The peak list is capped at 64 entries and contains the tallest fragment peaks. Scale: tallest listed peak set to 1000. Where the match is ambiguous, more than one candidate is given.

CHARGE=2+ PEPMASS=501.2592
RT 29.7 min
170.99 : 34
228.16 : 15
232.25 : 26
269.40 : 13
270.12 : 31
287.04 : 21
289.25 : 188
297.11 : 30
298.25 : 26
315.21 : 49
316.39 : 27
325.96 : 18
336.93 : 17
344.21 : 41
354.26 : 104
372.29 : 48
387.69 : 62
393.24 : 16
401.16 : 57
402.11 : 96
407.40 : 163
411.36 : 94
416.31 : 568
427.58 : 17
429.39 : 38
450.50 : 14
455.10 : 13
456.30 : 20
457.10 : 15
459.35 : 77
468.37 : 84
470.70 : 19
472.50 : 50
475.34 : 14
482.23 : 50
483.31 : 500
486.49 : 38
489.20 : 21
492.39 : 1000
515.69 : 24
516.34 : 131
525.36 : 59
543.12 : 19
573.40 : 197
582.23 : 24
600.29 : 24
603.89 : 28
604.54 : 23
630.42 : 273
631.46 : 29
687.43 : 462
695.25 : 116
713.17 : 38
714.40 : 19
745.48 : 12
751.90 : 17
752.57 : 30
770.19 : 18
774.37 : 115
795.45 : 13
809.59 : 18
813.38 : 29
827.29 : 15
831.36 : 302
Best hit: GLGSGGGGGLGGR [99%]
Chemical formula: C39H68N16O15; Theoretical neutral mass: 1000.5050 Da; Matched intensity: 71%; Backbone bonds with an ion: 10 of 12; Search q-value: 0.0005; From protein: Uncharacterized protein (NPIL_72661, A0A8X6MMH5); Position in protein: 1092-1104; Species: Nephila pilipes; Measured neutral mass: 1000.504 Da; Cleavage: one end was not made by the enzyme; Residues whose order the peaks leave open: G1-L2, G12-R13
Fragment ions: 492.39 precursor-H2O++, 416.31 y11++, 687.43 y9, 831.36 y11, 630.42 y8, 573.40 y7, 289.25 y3, 407.40 y11-H2O++, 516.34 y6, 774.37 y10, 354.26 b5-H2O, 411.36 b6-H2O, 468.37 b7-H2O, 459.35 y5, 525.36 b8-H2O, 315.21 b4, 372.29 b5, 429.39 b6, 752.57 b11-H2O, 813.38 y11-H2O, 631.46 y8 isotope, 232.25 y2, 600.29 b9

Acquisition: Derived from Nephila pilipes. Sample details: material: dragline silk. Cleaved with trypsin. Spectra from LTQ Orbitrap. Low-resolution MS/MS; allow 0.5 m/z on fragment masses.